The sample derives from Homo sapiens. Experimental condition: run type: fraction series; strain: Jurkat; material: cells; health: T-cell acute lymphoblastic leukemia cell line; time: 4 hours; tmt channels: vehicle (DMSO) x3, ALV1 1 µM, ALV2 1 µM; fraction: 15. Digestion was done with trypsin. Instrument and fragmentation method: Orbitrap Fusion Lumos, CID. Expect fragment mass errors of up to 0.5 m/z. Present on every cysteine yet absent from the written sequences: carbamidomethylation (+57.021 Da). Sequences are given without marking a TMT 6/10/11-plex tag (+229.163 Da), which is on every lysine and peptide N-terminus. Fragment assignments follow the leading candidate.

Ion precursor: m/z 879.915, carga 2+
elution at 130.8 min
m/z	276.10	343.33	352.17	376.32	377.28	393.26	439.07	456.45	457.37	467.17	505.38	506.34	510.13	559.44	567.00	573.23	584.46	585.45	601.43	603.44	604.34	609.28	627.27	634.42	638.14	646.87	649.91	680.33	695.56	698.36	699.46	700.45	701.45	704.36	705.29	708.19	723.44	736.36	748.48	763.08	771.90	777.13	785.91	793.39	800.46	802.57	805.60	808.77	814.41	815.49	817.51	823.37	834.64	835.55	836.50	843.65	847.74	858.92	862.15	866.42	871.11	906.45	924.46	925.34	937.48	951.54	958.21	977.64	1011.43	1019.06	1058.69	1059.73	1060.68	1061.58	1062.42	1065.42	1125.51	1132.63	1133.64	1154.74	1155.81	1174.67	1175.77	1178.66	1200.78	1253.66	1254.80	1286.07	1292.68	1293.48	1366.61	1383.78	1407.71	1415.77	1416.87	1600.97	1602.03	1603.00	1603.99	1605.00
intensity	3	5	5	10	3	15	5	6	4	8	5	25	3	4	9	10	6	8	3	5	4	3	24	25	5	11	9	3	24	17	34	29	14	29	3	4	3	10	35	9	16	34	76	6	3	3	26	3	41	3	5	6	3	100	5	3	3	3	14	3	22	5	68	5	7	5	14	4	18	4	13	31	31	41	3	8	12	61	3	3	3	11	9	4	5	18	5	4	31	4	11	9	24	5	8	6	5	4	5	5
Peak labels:
- y3, 352.17
- b1, 393.26
- y4, 467.17
- b2, 506.34
- y5-H2O, 609.28
- y5, 627.27
- b3, 634.42
- y6-H2O, 680.33
- y6, 698.36
- b4, 748.48
- b5-H2O, 817.51
- b5, 835.55
- b5 M+1, 836.50
- p-H2O++, 871.11
- y8-H2O, 906.45
- y8, 924.46
- y8 M+1, 925.34
- y9, 1011.43
- b7, 1061.58
- b7 M+1, 1062.42
- y10, 1125.51
- b8, 1132.63
- b8 M+1, 1133.64
- y11, 1253.66
- y11 M+1, 1254.80
- b9, 1292.68
- b9 M+1, 1293.48
- y12, 1366.61
- b10, 1407.71
Proposed sequence: YLQNSPEACDYGL, 0.99
PTMs: only the fixed ones; Cleavages seen: 9 of 12; Species: Homo sapiens; Residues whose order the peaks leave open: P6-E7, Y11-L13